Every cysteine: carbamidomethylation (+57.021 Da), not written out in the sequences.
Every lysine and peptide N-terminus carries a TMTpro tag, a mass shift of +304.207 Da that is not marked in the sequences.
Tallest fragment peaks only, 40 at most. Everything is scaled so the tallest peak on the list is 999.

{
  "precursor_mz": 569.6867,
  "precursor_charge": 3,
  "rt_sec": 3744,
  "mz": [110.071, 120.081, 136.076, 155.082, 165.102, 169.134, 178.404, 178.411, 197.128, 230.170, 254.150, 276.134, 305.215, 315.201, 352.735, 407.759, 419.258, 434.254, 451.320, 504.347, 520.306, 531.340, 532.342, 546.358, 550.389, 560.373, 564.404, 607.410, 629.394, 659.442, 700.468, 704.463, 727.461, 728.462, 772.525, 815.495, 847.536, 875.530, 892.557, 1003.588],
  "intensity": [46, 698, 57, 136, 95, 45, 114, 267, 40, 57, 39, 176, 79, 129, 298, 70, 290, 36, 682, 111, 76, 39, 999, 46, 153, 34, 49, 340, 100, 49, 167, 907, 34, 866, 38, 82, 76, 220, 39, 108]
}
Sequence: NLPVFQPGVK, 99%
Molecular formula: C68[13C]14H133N15[15N]4O19
Mass error: +0.4 ppm
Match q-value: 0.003
Protein's organism: Homo sapiens
Order not fixed by the main ion series: none
Fragment matches: 451.32 = y(1), 550.39 = y(2), 607.41 = y(3), 704.46 = y(4), 352.74 = y(4)^2, 419.26 = b(1), 532.34 = b(2), 629.39 = b(3), 728.46 = b(4), 875.53 = b(5), 1003.59 = b(6), 815.50 = y(5)-17, 504.35 = a(2), 700.47 = a(4), 847.54 = a(5), 155.08 = int PG, 169.13 = int PV-28, 197.13 = int PV, 254.15 = int PGV, 276.13 = int FQ, 120.08 = F immonium, 305.22 = whole tag

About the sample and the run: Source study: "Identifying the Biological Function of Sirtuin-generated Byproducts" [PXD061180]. Sample organism: Homo sapiens. Experimental condition: strain: HCT116; material: cell lysate; extract: soluble fraction after 48-58 °C heat gradient; multiplexed treatments: water control, O-acetyl-ADP-ribose, ADP-ribose, nicotinamide, NAD, AMP (1 mM each). The peptides come from proteins digested with trypsin. Fragmentation was carried out by HCD, with Orbitrap Fusion Lumos as the instrument.